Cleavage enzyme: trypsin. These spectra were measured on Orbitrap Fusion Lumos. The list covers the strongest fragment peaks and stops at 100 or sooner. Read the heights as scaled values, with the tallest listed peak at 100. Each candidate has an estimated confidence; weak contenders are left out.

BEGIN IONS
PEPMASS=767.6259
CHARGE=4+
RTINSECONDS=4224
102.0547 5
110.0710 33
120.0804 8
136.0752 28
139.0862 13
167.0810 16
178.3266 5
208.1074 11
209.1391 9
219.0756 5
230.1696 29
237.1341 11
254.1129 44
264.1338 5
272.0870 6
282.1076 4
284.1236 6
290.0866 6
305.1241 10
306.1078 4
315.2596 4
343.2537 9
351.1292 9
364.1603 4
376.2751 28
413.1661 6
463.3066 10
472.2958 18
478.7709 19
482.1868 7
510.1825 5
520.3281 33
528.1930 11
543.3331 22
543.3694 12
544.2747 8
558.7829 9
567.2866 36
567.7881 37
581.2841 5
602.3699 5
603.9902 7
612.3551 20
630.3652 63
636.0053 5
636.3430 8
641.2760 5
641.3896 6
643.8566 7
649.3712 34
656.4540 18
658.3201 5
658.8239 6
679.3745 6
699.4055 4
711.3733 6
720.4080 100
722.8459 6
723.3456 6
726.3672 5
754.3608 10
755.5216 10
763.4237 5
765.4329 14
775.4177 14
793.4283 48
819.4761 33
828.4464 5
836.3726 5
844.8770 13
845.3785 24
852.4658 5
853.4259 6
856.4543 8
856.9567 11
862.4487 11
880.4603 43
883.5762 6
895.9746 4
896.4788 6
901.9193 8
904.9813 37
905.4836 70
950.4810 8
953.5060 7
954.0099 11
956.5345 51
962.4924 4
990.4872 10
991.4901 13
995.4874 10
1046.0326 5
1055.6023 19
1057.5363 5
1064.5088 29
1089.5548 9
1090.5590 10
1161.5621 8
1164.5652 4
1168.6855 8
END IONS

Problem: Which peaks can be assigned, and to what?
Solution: 376.28 [y1], 463.31 [y2], 520.33 [y3], 649.37 [y4], 720.41 [y5], 819.48 [y6], 956.53 [y7], 478.77 [y7 2+], 1055.60 [y8], 1168.69 [y9], 641.39 [y10 2+], 763.42 [y12 2+], 856.45 [y14 2+], 904.98 [y15 2+], 953.51 [y16 2+], 636.01 [y16 3+], 343.25 [b1], 472.30 [b2], 543.33 [b3], 630.37 [b4], 793.43 [b5], 880.46 [b6], 995.49 [b7], 895.97 [y15-H2O 2+], 612.36 [b4-H2O], 775.42 [b5-H2O], 862.45 [b6-H2O], 1064.51 [b8-H3PO4], 1161.56 [b9-H3PO4], 315.26 [a1], 602.37 [a4], 765.43 [a5], 852.47 [a6], 209.14 [internal VH-CO], 237.13 [internal VH], 284.12 [internal PGE], 413.17 [internal PGEE], 528.19 [internal PGEED], 641.28 [internal PGEEDL], 102.05 [E immonium], 110.07 [H immonium], 136.08 [Y immonium], 230.17 [tag ion], 636.34 [y16 3+ 13C], 856.96 [y14 2+ 13C], 896.48 [y15-H2O 2+ 13C], 905.48 [y15 2+ 13C], 954.01 [y16 2+ 13C]

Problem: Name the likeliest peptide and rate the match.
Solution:
* [TMT6plex]-LEASYSDS[Phospho]PPGEEDLLVHVAEGSK[TMT6plex] | 99%

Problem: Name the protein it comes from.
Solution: Autophagy-related protein 9A (Atg9a, Q68FE2), residues 11 to 34.

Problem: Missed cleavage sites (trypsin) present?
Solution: It has none.

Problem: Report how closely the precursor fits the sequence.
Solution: Theoretical m/z = 767.6283, thus error = -3.1 ppm.